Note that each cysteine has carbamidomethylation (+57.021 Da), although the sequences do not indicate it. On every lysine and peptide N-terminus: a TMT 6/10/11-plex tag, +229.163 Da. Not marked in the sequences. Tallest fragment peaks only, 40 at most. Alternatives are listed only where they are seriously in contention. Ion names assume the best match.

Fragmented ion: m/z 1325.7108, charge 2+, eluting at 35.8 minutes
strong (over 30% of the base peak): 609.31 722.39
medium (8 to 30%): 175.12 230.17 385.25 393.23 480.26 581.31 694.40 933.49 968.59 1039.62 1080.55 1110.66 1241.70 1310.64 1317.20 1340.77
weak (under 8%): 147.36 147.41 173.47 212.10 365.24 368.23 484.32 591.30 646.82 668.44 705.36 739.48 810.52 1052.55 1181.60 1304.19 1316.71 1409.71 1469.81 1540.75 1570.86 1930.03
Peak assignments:
175.12 y1
212.10 int(PN)
230.17 tag ion
365.24 a1
368.23 y3-NH3
385.25 y3
393.23 b1
480.26 b2
484.32 y4
581.31 a3
591.30 b3-H2O
609.31 b3
668.44 y6
694.40 a4
722.39 b4
739.48 y7
810.52 y8
933.49 b6
968.59 y10
1039.62 y11
1052.55 a7
1080.55 b7
1110.66 y12
1181.60 b8
1241.70 y13
1310.64 b9
1316.71 p-H2O(2+)
1317.20 p-NH3(2+)
1340.77 y14
1409.71 b10
1469.81 y15
1540.75 b11
1570.86 y16
Candidate peptides:
#1 YSELPNFTEVMAAGTAAALVPIR [secure]
PTMs: only the fixed ones; Elemental formula: C117[13C]4H193N28[15N]O35S; Share of listed intensity explained: 94%; Bonds covered: 18 of 22; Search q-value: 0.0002; Source protein: Branched-chain amino acid aminotransferase-like protein (CTHT_0055720, G0SC31); Location: 281-303; Species: Chaetomium thermophilum; Neutral mass: 2649.407 Da; Residues the ladder does not order: P5-N6, G14-T15, A18-L19, P21-I22

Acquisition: This sample is of Thermochaetoides thermophila origin. Recorded for this sample: strain: CGMCC 3.17990; material: mycelium; medium: CCM medium; time: 3 days growth; temperature: 30, 50 and 55 °C mixed in one TMT set; fraction: 3. Cleaved with trypsin. The instrument in this experiment was Q Exactive Plus; ions were fragmented by HCD.